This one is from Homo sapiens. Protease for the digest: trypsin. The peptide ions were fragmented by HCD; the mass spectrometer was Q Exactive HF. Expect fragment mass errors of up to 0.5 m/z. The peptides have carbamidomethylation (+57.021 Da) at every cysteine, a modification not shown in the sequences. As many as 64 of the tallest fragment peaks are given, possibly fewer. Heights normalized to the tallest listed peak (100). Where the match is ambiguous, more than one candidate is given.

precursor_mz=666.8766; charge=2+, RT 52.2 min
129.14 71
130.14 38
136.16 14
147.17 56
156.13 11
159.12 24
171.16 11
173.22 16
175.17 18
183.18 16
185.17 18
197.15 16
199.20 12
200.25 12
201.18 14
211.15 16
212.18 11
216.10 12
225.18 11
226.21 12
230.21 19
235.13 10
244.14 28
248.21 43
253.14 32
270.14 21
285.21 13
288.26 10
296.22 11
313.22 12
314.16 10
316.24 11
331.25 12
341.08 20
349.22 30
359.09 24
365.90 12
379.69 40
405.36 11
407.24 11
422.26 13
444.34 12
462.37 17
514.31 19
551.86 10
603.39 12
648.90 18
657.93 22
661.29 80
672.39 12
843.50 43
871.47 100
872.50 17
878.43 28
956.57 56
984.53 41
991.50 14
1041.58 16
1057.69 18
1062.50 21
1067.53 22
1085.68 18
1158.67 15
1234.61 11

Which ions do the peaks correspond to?
871.47 b7 | 661.29 b5 | 129.14 y1-H2O | 147.17 y1 | 248.21 y2 | 984.53 b8 | 379.69 b6^2 | 253.14 b2-NH3 | 349.22 y3 | 657.93 precursor-H2O^2 | 1067.53 b9-H2O | 270.14 b2 | 514.31 b4 | 1085.68 b9 | 872.50 b7 13C | 462.37 y4 | 1158.67 a10 | 331.25 y3-H2O or b5^2 | 672.39 y6 | 288.26 y5^2

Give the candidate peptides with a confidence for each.
  LRDEFPLLTTK (99%)

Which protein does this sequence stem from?
Thymidylate synthase (TYMS, P04818), residues 67 to 77.

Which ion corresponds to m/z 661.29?
m/z 661.29 is assigned as b5, that is, the first 5 residues (LRDEF), charge 1+.

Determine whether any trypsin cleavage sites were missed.
Uncut after R2; total 1.